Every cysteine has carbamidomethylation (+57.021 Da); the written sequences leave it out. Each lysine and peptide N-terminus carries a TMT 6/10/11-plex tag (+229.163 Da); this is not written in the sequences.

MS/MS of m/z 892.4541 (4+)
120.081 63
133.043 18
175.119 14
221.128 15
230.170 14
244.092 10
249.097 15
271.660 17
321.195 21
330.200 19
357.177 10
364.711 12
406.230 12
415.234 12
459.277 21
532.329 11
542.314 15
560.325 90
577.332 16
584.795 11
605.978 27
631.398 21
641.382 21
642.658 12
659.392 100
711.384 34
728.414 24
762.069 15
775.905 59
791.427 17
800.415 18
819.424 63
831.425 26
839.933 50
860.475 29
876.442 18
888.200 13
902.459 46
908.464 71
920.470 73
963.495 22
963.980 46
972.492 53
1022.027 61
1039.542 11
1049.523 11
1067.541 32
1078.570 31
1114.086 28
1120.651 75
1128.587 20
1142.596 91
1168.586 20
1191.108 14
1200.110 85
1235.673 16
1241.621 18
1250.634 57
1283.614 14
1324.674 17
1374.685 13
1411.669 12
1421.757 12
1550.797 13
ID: TQTVCTFTN[Deamidated]GALVQHQEWDGKESTITR
Conf.: 0.99
Chemical formula: C148[13C]8H246N40[15N]2O51S; Calculated mass: 3565.7877 Da; Precursor error: -0.1 ppm; Explained intensity: 86%; Bonds covered: 20 of 26; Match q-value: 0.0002; Observed mass: 3565.787 Da
Matched peaks: imm. F (120.081), imm. C(cam) (133.043), y1 (175.119), intact tag (230.170), N[Deamidated]GA internal (244.092), N[Deamidated]GAL internal (357.177), b2 (459.277), b3-H2O (542.314), b3 (560.325), y5 (577.332), y13³⁺ (605.978), a4 (631.398), b4-H2O (641.382), b4 (659.392), y10²⁺ (711.384), y18³⁺ (762.069), y11²⁺ (775.905), a5 (791.427), y19³⁺ (800.415), b5 (819.424), y12-NH3²⁺ (831.425), y12²⁺ (839.933), p-NH3⁴⁺ (888.200), b6-H2O (902.459), y13²⁺ (908.464), b6 (920.470), y14-H2O²⁺ (963.495), y14-NH3²⁺ (963.980), y14²⁺ (972.492), y15²⁺ (1022.027), a7 (1039.542), b7-H2O (1049.523), b7 (1067.541), y16²⁺ (1078.570), y17²⁺ (1114.086), y8 (1120.651), y18²⁺ (1142.596), b8 (1168.586), y19-H2O²⁺ (1191.108), y19²⁺ (1200.110), y9 (1235.673), y20-H2O²⁺ (1241.621), y20²⁺ (1250.634), b9 (1283.614), y22²⁺ (1374.685), b11 (1411.669), y10 (1421.757), y11 (1550.797)

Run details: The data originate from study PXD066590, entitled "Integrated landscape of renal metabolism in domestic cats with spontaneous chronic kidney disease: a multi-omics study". Sample species: Felis catus. Proteins were proteolysed with trypsin. Tandem mass spectra were obtained on Orbitrap Fusion Lumos.